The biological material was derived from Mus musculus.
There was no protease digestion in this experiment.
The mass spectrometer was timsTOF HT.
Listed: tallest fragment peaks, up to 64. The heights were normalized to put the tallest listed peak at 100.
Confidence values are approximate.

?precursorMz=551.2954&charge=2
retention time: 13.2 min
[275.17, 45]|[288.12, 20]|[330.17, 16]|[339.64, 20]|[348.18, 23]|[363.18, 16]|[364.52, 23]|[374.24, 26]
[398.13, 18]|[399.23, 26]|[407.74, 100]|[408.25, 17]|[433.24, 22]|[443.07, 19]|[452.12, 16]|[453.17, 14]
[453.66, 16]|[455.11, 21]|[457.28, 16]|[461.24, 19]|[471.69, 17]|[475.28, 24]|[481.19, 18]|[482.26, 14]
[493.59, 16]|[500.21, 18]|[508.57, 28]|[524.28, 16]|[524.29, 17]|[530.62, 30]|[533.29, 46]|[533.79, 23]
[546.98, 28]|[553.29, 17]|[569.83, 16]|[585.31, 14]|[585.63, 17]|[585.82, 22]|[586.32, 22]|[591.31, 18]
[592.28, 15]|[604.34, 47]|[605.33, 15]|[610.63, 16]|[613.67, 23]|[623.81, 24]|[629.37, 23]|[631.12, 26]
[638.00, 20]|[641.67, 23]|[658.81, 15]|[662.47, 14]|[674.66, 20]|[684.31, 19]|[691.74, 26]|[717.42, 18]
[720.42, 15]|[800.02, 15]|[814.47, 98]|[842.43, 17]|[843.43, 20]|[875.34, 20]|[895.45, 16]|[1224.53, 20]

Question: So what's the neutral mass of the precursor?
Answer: Result 1100.576 Da; calc: (m/z − 1.00728) × 2.

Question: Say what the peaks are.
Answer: 275.17 y(2); 288.12 b(3); 330.17 internal-ETV; 374.24 y(3); 399.23 y(7)-NH3^2; 407.74 y(7)^2; 457.28 y(4)-H2O; 475.28 y(4); 586.32 y(5)-H2O; 604.34 y(5); 717.42 y(6); 814.47 y(7)

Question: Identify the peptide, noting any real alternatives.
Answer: EGTPLETVQK (confidence 0.99)